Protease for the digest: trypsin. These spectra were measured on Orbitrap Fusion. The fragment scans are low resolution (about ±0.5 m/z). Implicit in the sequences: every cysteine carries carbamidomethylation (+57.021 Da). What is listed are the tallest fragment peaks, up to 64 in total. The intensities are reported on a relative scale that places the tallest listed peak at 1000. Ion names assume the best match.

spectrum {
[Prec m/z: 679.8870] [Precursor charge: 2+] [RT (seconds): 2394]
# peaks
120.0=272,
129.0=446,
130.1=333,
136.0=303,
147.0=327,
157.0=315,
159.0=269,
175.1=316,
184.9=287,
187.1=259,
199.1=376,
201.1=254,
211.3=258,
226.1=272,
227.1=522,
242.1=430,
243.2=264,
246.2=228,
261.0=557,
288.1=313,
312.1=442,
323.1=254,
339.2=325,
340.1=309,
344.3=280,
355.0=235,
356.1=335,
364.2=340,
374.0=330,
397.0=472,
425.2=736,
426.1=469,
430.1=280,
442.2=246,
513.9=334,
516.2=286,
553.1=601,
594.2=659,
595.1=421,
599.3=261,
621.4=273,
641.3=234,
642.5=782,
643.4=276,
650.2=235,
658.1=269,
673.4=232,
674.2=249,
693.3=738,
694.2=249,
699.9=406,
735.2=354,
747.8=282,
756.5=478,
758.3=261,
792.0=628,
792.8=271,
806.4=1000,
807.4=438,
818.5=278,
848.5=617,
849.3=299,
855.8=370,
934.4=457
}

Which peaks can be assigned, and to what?
y1+ +K 147.0, y2+ +N 261.0, y3+ +I 374.0, y5+ +GY 594.2, y6+ +V 693.3, y7+ +L 806.4, y8+ +Q 934.4, b3+ +(pyro)-QSL 312.1, b4+ +L 425.2, b5+ +Q 553.1, y1-H2O+ 129.0, imm(Y) 136.0, y6+ M+1 694.2, y7+ M+1 807.4

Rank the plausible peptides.
(pyro)-QSLLQLVGYINK
Reliability: 99%

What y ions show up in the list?
y1, y2, y3, y5, y6, y7 and y8.